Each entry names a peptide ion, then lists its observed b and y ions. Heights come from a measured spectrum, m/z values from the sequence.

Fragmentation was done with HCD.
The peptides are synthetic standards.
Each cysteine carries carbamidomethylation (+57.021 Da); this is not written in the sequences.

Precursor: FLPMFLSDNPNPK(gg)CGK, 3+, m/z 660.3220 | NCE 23
  204.134 : 12 = y2
  261.160 : 195 = b2
  352.181 : 37 = y5++
  364.165 : 24 = y3
  457.729 : 122 = y7++
  489.253 : 37 = b4
  514.751 : 37 = y8++
  615.780 : 49 = y10++
  636.321 : 12 = b5
  672.322 : 49 = y11++
  703.356 : 159 = y5
  745.856 : 110 = y12++
  811.377 : 49 = y13++
  817.398 : 24 = y6
  859.903 : 1000 = y14++
  914.451 : 37 = y7
  1028.494 : 24 = y8
  1230.553 : 12 = y10

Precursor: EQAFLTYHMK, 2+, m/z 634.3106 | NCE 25
  147.113 : 110 = y1
  258.108 : 440 = b2
  278.153 : 190 = y2
  329.146 : 250 = b3
  396.707 : 10 = y6++
  415.212 : 200 = y3
  470.241 : 130 = y7++
  476.214 : 80 = b4
  505.760 : 210 = y8++
  569.789 : 80 = y9++
  578.276 : 300 = y4
  589.298 : 60 = b5
  679.323 : 910 = y5
  690.346 : 10 = b6
  792.407 : 880 = y6
  939.476 : 630 = y7
  990.468 : 40 = b8
  1010.513 : 1000 = y8
  1121.508 : 40 = b9

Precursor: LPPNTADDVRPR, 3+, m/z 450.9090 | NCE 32
  175.119 : 140 = y1
  211.144 : 60 = b2
  264.174 : 580 = y4++
  272.172 : 60 = y2
  321.688 : 60 = y5++
  414.720 : 20 = y7++
  465.244 : 50 = y8++
  522.265 : 150 = y9++
  527.341 : 90 = y4
  570.791 : 1000 = y10++
  619.318 : 60 = y11++
  642.368 : 40 = y5
  757.395 : 20 = y6
  828.432 : 20 = y7
  929.480 : 20 = y8
  1043.523 : 10 = y9

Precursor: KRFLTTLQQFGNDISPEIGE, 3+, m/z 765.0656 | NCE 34
  148.060 : 650 = y1
  205.082 : 1000 = y2
  285.203 : 30 = b2
  318.166 : 200 = y3
  430.771 : 20 = b7++
  432.272 : 20 = b3
  447.209 : 20 = y4
  494.801 : 40 = b8++
  544.261 : 170 = y5
  545.356 : 70 = b4
  558.830 : 80 = b9++
  631.293 : 30 = y6
  632.364 : 60 = b10++
  646.404 : 40 = b5
  660.875 : 30 = b11++
  717.896 : 60 = b12++
  747.451 : 50 = b6
  775.410 : 440 = b13++
  831.952 : 100 = b14++
  860.535 : 130 = b7
  875.468 : 210 = b15++
  923.994 : 30 = b16++
  1045.057 : 10 = b18++
  1116.652 : 90 = b9
  1263.721 : 40 = b10
  1320.742 : 20 = b11

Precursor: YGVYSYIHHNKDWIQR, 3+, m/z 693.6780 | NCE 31
  175.119 : 80 = y1
  221.092 : 440 = b2
  303.178 : 30 = y2
  320.160 : 190 = b3
  416.262 : 30 = y3
  548.786 : 90 = y8++
  602.341 : 260 = y4
  617.315 : 290 = y9++
  673.857 : 120 = y10++
  717.368 : 90 = y5
  755.389 : 190 = y11++
  798.905 : 650 = y12++
  845.463 : 60 = y6
  880.437 : 1000 = y13++
  929.971 : 190 = y14++
  958.482 : 510 = y15++
  959.506 : 330 = y7
  1096.565 : 240 = y8
  1233.624 : 100 = y9

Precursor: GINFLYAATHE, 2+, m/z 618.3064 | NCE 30
  171.113 : 240 = b2
  285.119 : 500 = y2
  285.156 : 560 = b3
  386.167 : 260 = y3
  432.224 : 240 = b4
  457.204 : 270 = y4
  528.241 : 420 = y5
  545.308 : 60 = b5
  691.305 : 1000 = y6
  708.372 : 10 = b6
  804.389 : 580 = y7
  951.457 : 260 = y8
  1065.500 : 240 = y9

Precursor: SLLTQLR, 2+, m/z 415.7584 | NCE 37
  175.119 : 640 = y1
  201.123 : 320 = b2
  288.203 : 100 = y2
  416.262 : 1000 = y3
  517.309 : 650 = y4
  630.393 : 890 = y5
  743.477 : 10 = y6